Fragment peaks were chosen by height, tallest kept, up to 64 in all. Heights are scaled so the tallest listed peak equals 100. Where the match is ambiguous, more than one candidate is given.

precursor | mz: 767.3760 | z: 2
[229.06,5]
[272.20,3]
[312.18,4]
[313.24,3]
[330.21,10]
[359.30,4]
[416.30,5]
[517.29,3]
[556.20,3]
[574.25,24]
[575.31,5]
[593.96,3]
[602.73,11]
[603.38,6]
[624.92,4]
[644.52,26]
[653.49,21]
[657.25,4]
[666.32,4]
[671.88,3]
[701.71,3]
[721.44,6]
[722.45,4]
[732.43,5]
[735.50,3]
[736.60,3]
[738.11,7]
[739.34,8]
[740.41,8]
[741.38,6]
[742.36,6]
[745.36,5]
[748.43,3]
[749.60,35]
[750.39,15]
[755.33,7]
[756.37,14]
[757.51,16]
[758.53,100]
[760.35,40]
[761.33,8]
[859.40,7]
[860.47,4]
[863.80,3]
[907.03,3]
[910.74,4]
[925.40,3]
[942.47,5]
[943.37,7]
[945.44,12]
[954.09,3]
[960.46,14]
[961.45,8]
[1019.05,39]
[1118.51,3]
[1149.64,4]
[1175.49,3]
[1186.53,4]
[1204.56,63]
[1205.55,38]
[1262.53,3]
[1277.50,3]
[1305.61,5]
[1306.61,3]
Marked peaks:
  758.53 prec-H2O++
  1204.56 y11
  760.35 y7
  1205.55 y11 13C
  644.52 y12-H2O++
  574.25 b5 or y6
  653.49 y12++
  756.37 b7-H2O
  960.46 y9 or b8
  602.73 y11++
  330.21 b3
  761.33 y7 13C
  859.40 y8
  416.30 y4
  1305.61 y12
  229.06 b2
  1186.53 y11-H2O
  359.30 y3
  657.25 b6-H2O
  312.18 b3-H2O
  860.47 y8 13C
  517.29 y5
  1262.53 b12
  1118.51 b10
  1175.49 b11
  272.20 y2
  1306.61 y12 13C
Peptide call: NNTPFTVWGTGSPR
ID confidence: almost certain
Also possible: n/a
Monoisotopic mass: 1532.7372 Da | Matched intensity: 62% | Backbone bonds with an ion: 8 of 13 | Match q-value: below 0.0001 | Measured neutral mass: 1532.737 Da

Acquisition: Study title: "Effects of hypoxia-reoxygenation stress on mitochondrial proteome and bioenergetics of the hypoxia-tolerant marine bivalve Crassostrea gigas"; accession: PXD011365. Derived from Magallana gigas. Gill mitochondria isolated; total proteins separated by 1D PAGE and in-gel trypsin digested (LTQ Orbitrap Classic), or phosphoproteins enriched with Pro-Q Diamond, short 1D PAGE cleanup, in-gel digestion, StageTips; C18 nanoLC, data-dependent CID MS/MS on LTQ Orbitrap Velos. Sample details: material: gill mitochondria; extract: phosphoprotein-enriched mitochondrial proteins. Protein digestion was performed with trypsin. Fragment tolerance: 0.5 m/z.